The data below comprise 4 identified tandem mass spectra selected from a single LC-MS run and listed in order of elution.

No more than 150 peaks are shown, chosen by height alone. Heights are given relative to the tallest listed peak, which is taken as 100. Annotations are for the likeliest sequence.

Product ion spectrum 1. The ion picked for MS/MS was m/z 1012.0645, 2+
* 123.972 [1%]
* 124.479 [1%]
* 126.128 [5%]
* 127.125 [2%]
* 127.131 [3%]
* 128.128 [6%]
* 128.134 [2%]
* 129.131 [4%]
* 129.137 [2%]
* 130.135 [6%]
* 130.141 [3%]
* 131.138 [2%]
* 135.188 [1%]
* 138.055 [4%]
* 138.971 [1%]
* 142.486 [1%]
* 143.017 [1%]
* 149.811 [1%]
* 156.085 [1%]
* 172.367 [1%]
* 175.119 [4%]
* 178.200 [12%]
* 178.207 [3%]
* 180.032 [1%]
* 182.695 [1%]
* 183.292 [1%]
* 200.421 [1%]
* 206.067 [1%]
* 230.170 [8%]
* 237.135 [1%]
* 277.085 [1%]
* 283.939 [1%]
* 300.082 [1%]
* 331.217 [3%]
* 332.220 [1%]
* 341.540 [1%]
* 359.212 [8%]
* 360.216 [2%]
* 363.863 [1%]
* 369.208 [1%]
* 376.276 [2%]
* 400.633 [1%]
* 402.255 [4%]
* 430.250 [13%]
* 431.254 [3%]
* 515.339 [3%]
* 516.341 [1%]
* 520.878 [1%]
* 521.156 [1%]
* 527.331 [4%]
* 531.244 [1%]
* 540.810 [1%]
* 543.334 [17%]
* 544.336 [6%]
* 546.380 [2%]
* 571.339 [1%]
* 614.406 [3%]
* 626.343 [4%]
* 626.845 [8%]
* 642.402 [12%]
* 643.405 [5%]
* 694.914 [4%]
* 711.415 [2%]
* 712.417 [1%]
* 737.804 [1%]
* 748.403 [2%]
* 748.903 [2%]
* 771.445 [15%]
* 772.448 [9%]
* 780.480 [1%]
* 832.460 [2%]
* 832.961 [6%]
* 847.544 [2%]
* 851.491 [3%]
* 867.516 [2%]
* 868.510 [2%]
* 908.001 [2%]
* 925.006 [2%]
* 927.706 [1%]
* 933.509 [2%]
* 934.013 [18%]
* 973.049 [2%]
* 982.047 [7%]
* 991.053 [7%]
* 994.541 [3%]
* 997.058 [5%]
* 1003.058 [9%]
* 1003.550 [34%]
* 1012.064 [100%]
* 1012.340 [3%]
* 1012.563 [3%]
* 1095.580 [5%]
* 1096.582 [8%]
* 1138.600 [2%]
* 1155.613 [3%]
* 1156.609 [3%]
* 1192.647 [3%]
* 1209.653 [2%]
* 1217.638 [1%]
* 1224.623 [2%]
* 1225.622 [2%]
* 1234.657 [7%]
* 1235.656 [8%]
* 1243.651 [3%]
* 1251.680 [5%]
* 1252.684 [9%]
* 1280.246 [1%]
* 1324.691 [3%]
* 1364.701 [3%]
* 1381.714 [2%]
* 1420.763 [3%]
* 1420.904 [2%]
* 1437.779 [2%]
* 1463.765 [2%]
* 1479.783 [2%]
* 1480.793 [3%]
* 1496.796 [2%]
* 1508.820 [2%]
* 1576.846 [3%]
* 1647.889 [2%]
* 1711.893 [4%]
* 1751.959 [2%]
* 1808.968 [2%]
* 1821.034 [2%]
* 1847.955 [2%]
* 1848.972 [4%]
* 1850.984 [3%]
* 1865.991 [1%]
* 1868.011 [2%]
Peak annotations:
175.119  y1 +R
527.331  y5
780.480  y7 +PR
867.516  y8 +S
1251.680  y12
626.343  y12++
1479.783  y14 +VE
359.212  b1 +(tmt)-E
430.250  b2 +A
543.334  b3 +L
642.402  b4 +V
771.445  b5 +E
1155.613  b9
748.403  b12++ +SPR
1234.657  y12-NH3
1224.623  b10-H2O
331.217  a1
402.255  a2
515.339  a3
614.406  a4
1003.058  prec-NH3++
230.170  cleaved tag
126.128  reporter ion
127.125  reporter ion
127.131  reporter ion
128.128  reporter ion
128.134  reporter ion
129.131  reporter ion
129.137  reporter ion
130.135  reporter ion
130.141  reporter ion
131.138  reporter ion
332.220  a1 iso1
360.216  b1 iso1
431.254  b2 iso1
516.341  a3 iso1
544.336  b3 iso1
626.845  y12++ iso1
643.405  b4 iso1
748.903  b12++ iso1
772.448  b5 iso1
1156.609  b9 iso1
1225.622  b10-H2O iso1
1235.656  y12-NH3 iso1
1252.684  y12 iso1
1480.793  y14 iso1
Peptide candidates:
- (tmt)-EALVEPASESPRPALAR selected as M+1 (99%)
Calculated mass: 2021.1108 Da | Source protein: Na(+)/H(+) exchange regulatory cofactor NHE-RF1 (Nherf1, P70441)

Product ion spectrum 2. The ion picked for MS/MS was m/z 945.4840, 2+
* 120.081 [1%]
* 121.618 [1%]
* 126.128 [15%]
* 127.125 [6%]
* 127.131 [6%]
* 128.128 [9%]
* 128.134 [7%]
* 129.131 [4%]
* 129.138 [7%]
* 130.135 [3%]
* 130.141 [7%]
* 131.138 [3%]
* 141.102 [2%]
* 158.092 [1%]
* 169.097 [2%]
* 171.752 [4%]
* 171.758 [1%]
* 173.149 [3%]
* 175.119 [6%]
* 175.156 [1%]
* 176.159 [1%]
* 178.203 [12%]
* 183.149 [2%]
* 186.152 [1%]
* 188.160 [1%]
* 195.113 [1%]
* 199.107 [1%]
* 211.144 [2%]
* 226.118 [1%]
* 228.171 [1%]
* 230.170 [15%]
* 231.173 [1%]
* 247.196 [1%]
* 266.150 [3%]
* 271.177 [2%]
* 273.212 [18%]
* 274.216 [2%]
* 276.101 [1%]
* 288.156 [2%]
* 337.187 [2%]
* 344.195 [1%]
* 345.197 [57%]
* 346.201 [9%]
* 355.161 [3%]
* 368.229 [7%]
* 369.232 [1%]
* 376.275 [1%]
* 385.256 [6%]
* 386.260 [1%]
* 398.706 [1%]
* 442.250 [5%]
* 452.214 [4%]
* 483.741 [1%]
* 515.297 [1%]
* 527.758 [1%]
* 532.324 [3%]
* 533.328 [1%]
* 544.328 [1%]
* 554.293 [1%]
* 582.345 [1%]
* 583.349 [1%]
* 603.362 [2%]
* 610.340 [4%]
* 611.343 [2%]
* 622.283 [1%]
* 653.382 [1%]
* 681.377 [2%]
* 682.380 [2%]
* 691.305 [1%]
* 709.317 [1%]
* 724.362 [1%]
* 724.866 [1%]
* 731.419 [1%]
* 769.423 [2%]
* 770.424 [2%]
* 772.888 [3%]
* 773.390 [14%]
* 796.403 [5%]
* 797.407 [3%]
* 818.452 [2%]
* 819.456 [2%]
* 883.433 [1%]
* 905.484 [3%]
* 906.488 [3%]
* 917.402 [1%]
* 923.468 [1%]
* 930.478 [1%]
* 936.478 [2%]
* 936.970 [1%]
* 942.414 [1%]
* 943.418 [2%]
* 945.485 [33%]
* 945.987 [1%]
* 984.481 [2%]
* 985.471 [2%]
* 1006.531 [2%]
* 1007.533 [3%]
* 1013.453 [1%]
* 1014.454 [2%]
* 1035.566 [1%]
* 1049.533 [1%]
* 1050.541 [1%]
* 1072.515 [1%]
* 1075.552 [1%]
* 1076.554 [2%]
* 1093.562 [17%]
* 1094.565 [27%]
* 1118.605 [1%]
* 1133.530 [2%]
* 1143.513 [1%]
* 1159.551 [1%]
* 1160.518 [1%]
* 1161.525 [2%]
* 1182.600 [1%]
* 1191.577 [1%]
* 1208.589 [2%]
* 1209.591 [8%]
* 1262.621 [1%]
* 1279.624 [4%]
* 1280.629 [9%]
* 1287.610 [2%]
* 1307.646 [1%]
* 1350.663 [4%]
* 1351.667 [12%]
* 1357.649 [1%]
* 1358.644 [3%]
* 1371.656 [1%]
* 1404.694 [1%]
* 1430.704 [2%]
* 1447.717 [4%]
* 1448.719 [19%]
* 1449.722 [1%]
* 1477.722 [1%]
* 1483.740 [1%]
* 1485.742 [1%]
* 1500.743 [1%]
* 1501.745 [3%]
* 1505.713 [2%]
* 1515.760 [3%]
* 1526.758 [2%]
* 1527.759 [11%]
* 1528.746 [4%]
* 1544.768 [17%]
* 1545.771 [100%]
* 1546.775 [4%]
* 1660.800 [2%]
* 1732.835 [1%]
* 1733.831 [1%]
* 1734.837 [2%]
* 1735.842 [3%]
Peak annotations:
175.119  y1 +R
385.256  y3 +PL
532.324  y4 +F
603.362  y5 +A
731.419  y6 +Q
818.452  y7 +S
905.484  y8 +S
1006.531  y9 +T
1093.562  y10 +S
1208.589  y11 +D
1279.624  y12 +A
1350.663  y13 +A
1447.717  y14 +P
724.362  y14++
1544.768  y15 +P
772.888  y15++
345.197  b1 +(tmt)-D
442.250  b2 +P
610.340  b4 +PA
681.377  b5 +A
796.403  b6 +D
883.433  b7 +S
984.481  b8 +T
1357.649  b12
158.092  y1-NH3
271.177  y2-NH3
368.229  y3-NH3
515.297  y4-NH3
1075.552  y10-H2O
1526.758  y15-H2O
582.345  a4
653.382  a5
936.478  prec-NH3++
266.150  PPA internal
337.187  PPAA internal
355.161  PAAD internal
452.214  PPAAD internal
120.081  immonium F
230.170  cleaved tag
126.128  reporter ion
127.125  reporter ion
127.131  reporter ion
128.128  reporter ion
128.134  reporter ion
129.131  reporter ion
129.138  reporter ion
130.135  reporter ion
130.141  reporter ion
131.138  reporter ion
231.173  cleaved tag iso1
346.201  b1 iso1
369.232  y3-NH3 iso1
386.260  y3 iso1
533.328  y4 iso1
583.349  a4 iso1
611.343  b4 iso1
682.380  b5 iso1
724.866  y14++ iso1
773.390  y15++ iso1
797.407  b6 iso1
819.456  y7 iso1
906.488  y8 iso1
1007.533  y9 iso1
1076.554  y10-H2O iso1
1094.565  y10 iso1
1209.591  y11 iso1
1280.629  y12 iso1
1351.667  y13 iso1
1358.644  b12 iso1
1448.719  y14 iso1
1449.722  y14 iso2
1527.759  y15-H2O iso1
1545.771  y15 iso1
1546.775  y15 iso2
Peptide candidates:
- (tmt)-DPPAADSTSSQAFPLR selected as M+1 (99%)
Calculated mass: 1887.9529 Da | Source protein: Gag protein (Q6YIY0)

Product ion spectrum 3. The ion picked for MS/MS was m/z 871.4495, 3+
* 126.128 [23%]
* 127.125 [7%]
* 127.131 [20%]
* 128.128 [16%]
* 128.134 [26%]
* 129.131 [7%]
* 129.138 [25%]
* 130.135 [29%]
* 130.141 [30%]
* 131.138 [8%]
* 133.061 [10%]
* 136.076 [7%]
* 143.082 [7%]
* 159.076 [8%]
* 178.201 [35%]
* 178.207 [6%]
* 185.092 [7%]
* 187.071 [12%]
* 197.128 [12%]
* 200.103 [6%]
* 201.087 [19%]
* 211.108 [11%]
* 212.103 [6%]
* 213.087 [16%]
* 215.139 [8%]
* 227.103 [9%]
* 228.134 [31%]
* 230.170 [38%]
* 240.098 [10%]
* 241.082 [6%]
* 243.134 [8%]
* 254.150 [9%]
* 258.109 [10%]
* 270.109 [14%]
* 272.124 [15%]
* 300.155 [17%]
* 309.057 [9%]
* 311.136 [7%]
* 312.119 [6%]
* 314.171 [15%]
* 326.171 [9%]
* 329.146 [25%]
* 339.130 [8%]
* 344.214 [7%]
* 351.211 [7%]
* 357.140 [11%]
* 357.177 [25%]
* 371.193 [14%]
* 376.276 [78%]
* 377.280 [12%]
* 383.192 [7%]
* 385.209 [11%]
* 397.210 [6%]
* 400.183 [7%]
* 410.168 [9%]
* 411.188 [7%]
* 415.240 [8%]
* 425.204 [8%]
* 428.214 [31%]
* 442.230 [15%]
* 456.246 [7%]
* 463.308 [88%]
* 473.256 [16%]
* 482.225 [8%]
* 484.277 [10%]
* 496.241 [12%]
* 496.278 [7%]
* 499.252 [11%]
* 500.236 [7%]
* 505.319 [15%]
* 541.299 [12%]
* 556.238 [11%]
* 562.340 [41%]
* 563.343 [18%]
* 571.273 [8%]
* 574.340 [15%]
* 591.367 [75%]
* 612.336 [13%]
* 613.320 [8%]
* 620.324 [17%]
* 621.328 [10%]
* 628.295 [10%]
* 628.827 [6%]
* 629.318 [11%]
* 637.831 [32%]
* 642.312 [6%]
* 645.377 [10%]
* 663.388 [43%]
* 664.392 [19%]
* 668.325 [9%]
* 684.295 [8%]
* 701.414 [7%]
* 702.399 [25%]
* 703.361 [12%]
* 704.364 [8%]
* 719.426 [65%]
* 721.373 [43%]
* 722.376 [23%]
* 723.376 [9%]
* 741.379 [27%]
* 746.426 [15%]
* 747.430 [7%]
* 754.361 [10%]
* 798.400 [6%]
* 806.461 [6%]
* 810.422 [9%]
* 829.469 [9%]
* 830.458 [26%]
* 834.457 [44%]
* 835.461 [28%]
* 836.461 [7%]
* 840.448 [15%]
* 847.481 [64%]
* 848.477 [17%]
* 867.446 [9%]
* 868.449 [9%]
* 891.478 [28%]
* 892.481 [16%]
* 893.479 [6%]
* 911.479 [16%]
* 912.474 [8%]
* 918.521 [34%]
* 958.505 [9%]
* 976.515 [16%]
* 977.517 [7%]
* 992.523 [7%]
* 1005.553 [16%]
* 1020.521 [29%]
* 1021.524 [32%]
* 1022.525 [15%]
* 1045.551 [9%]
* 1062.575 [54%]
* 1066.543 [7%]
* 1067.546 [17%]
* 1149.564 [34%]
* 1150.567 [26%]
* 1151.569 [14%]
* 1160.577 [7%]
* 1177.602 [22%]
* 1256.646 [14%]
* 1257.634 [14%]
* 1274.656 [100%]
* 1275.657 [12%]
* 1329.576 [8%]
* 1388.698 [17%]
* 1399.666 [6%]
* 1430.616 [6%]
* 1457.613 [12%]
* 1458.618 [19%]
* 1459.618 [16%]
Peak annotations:
376.276  y1 +K(tmt)
463.308  y2 +S
591.367  y3 +Q
719.426  y4 +Q
847.481  y5 +Q
918.521  y6 +A
1005.553  y7 +S
1062.575  y8 +G
1177.602  y9 +D
1274.656  y10 +P
637.831  y10++
1388.698  y11 +N
228.134  b2 +VQ
357.177  b3 +E
428.214  b4 +A
541.299  b5 +I
612.336  b6 +A
741.379  b7 +E
840.448  b8 +V
911.479  b9 +A
574.340  y3-NH3
701.414  y4-H2O
702.399  y4-NH3
351.211  y4-H2O++
829.469  y5-H2O
830.458  y5-NH3
415.240  y5-H2O++
1045.551  y8-NH3
1160.577  y9-NH3
1256.646  y10-H2O
1257.634  y10-NH3
628.827  y10-H2O++
629.318  y10-NH3++
211.108  b2-NH3
411.188  b4-NH3
143.082  AA internal
159.076  SA internal
185.092  PD-CO internal
200.103  AQ internal
201.087  EA internal
212.103  NP internal
213.087  PD internal
215.139  EL-CO internal
240.098  QE-H2O internal
243.134  EL internal
258.109  QE internal
270.109  PDG internal
272.124  AAE internal
300.155  AEV internal
311.136  QEA-H2O internal
314.171  EAI internal
329.146  QEA internal
357.140  PDGS internal
371.193  AEVA internal
385.209  EAIA internal
442.230  QEAI internal
556.238  PDGSAQ internal
230.170  cleaved tag
126.128  reporter ion
127.125  reporter ion
127.131  reporter ion
128.128  reporter ion
128.134  reporter ion
129.131  reporter ion
129.138  reporter ion
130.135  reporter ion
130.141  reporter ion
131.138  reporter ion
377.280  y1 iso1
848.477  y5 iso1
1275.657  y10 iso1
Peptide candidates:
- VQEAIAEVAAELNPDGSAQQQSK(tmt) (99%)
Calculated mass: 2611.3292 Da | Precursor mass error: -1.0 ppm | Source protein: Glycerol-3-phosphate acyltransferase 1, mitochondrial (Gpam, Q61586)

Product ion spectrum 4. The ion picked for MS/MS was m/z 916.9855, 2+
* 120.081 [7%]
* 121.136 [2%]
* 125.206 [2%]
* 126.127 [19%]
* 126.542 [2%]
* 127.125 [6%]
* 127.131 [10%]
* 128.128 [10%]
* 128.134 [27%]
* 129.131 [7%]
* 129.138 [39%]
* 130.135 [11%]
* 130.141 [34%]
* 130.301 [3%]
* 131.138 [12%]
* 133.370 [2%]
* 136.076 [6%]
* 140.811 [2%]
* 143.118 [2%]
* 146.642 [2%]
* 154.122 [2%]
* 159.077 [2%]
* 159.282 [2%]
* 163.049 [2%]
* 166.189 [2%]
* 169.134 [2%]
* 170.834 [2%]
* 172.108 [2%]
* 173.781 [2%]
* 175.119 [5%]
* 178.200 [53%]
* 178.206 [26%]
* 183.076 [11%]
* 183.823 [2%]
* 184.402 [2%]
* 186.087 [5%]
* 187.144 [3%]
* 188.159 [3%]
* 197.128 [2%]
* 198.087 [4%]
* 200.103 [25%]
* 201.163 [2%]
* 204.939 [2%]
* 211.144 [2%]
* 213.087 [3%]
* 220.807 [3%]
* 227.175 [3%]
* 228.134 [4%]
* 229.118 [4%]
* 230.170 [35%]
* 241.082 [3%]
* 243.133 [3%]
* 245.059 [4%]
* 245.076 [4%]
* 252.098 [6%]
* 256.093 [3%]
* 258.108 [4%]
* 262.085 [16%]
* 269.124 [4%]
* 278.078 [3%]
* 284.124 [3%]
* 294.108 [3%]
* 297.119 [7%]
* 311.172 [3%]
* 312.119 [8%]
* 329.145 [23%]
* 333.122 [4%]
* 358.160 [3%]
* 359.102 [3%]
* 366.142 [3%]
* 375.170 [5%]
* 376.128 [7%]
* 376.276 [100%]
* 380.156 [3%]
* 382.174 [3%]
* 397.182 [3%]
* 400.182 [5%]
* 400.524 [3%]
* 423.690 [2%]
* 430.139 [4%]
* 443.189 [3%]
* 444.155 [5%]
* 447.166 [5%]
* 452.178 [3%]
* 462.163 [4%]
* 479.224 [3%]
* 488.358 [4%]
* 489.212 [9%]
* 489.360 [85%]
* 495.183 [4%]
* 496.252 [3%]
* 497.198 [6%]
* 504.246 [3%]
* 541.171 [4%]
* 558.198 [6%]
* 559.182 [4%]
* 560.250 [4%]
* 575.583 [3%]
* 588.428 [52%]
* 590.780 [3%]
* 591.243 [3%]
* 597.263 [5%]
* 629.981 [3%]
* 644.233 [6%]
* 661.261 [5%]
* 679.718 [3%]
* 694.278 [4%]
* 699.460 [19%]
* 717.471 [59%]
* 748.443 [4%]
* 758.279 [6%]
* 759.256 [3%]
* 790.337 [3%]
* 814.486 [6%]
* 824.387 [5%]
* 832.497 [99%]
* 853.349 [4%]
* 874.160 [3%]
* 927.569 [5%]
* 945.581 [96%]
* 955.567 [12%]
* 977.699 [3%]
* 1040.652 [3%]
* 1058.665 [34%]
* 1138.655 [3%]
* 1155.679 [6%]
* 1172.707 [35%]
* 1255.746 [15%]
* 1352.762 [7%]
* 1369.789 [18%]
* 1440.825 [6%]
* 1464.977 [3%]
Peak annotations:
376.276  y1 +K(tmt)
489.360  y2 +L
588.428  y3 +V
717.471  y4 +E
832.497  y5 +D
945.581  y6 +L
1058.665  y7 +L
1172.707  y8 +N
200.103  b2 +AQ
329.145  b3 +E
400.182  b4 +A
661.261  b6 +NM(ox)
699.460  y4-H2O
814.486  y5-H2O
927.569  y6-H2O
1040.652  y7-H2O
1155.679  y8-NH3
1255.746  y9-CH4SO
1369.789  y10-CH4SO
1440.825  y11-CH4SO
183.076  b2-NH3
312.119  b3-NH3
382.174  b4-H2O
497.198  b5-NH3
597.263  b6-CH4SO
644.233  b6-NH3
758.279  b7-NH3
824.387  b8-CH4SO
172.108  a2
186.087  AN internal
227.175  LL internal
228.134  NL internal
229.118  LD internal
245.076  DE internal
258.108  QE internal
262.085  NM(ox) internal
333.122  ANM(ox) internal
358.160  LDE internal
375.170  M(ox)NL internal
376.128  NM(ox)N internal
443.189  QEAN internal
447.166  ANM(ox)N internal
462.163  EANM(ox) internal
489.212  NM(ox)NL internal
230.170  cleaved tag
126.127  reporter ion
127.125  reporter ion
127.131  reporter ion
128.128  reporter ion
128.134  reporter ion
129.131  reporter ion
129.138  reporter ion
130.135  reporter ion
130.141  reporter ion
131.138  reporter ion
Peptide candidates:
- AQEANM(ox)NLLDEVLK(tmt) (99%)
Calculated mass: 1831.9553 Da | Precursor mass error: +0.7 ppm | Source protein: Alpha-aminoadipic semialdehyde synthase, mitochondrial (Aass, Q99K67)

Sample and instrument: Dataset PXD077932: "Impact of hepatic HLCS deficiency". Source species: Mus musculus. The sample: run type: fraction series; material: liver; genotype: Hlcs floxed; time: 24 h fasted; tmt mix: eGFP-injected control and iCre-injected Hlcs liver knockout; fraction: 21. The digest was prepared with trypsin. These are HCD spectra acquired on Orbitrap Fusion Lumos.